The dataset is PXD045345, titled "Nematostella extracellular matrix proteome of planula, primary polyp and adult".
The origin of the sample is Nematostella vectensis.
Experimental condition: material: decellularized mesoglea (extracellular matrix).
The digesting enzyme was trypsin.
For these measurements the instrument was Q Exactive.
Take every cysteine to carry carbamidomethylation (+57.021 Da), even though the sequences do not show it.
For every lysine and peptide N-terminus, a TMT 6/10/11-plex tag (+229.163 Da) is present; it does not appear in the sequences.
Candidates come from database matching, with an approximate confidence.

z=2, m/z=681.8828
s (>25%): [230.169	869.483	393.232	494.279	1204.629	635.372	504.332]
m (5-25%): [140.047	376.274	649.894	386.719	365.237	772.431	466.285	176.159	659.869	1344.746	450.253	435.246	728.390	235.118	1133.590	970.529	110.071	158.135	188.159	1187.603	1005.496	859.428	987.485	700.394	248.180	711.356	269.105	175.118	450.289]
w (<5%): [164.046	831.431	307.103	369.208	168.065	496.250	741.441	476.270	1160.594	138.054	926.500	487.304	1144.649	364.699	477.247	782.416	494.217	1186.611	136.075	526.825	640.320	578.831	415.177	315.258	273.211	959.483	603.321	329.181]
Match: YTPHMQK, very high
PTMs: only the fixed ones; Formula: C56[13C]8H101N13[15N]2O15S; Calculated monoisotopic mass: 1361.7531 Da; Matched intensity: 65%; Cleavages seen: 6 of 6; Protein's organism: Nematostella vectensis; Observed mass: 1361.751 Da; Order taken from the database: none
Matched peaks: imm. H at 110.07, imm. Y at 136.08, intact tag at 230.17, int PH at 235.12, int HM at 269.11, b4 2+ at 364.70, a1 at 365.24, y1 at 376.27, y4 2+ at 386.72, b1 at 393.23, y5 2+ at 435.25, a2 at 466.29, b2-H2O at 476.27, y2-NH3 at 487.30, int PHMQ at 494.22, b2 at 494.28, y2 at 504.33, y3 at 635.37, a4 at 700.39, b4 at 728.39, y4 at 772.43, a5 at 831.43, b5 at 859.43, y5 at 869.48, y6 at 970.53, b6 at 987.49